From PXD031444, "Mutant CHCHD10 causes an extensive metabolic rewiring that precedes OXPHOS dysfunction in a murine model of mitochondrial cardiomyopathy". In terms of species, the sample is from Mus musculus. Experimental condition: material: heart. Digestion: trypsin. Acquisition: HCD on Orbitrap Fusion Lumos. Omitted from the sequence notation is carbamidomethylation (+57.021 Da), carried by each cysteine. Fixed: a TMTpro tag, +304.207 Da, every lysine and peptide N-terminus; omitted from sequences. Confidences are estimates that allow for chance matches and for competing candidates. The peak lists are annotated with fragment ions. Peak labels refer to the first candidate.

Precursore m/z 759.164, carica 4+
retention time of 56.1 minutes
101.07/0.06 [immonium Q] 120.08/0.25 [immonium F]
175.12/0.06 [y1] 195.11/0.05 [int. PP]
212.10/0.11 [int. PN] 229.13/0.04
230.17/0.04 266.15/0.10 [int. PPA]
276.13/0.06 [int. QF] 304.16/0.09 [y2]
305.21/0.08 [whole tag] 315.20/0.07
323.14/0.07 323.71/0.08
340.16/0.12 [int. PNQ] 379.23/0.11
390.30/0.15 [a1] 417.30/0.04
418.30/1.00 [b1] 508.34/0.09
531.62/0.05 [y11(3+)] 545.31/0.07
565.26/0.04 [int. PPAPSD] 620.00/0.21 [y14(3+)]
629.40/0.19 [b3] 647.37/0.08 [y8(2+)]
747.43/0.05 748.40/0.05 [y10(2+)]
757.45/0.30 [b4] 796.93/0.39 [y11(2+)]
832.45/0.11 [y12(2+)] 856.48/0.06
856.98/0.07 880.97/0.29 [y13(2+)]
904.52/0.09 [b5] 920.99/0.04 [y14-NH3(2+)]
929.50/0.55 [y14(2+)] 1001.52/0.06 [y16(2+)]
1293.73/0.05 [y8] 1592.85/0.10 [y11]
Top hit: IPNQFQGSPPAPSDESVKIEER
Certainty: 0.99
Alternative assignments: none
Modifications: only the fixed ones
Chemical formula: C121[13C]14H215N31[15N]4O43
Calculated mass: 3032.6064 Da
Cleavages seen: 13 of 21
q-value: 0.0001
From protein: Heme-binding protein 1 (Hebp1, Q9R257)
Observed mass: 3032.627 Da